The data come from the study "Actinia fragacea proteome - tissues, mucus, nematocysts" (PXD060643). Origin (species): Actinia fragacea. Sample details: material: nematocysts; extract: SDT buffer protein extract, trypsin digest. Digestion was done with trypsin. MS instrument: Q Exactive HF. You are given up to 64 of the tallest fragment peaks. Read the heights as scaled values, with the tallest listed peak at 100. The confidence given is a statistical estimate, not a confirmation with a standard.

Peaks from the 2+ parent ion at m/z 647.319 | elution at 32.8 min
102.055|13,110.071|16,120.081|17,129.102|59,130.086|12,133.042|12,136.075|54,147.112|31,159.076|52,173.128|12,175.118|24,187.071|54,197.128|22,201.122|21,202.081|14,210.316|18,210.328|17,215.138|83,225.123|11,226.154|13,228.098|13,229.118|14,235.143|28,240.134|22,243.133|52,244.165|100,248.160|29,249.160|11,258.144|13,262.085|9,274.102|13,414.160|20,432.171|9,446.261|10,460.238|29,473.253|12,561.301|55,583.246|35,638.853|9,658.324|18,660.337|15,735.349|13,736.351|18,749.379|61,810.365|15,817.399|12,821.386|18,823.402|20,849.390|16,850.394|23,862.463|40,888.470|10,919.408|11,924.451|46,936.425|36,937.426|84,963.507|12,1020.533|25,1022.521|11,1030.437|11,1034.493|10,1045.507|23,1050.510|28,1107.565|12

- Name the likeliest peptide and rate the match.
  DASGTLTSPGYPK
Est. probability: 99%
Other contenders: none close

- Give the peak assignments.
  147.112: y1
244.165: y2
561.301: y5
749.379: y7
862.463: y8
963.507: y9
1020.533: y10
1107.565: y11
187.071: b2
274.102: b3
432.171: b5
129.102: y1-18
130.086: y1-17
226.154: y2-18
473.253: y9-18(2+)
414.160: b5-18
159.076: a2
136.075: Y immonium

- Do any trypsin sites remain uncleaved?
  There are none.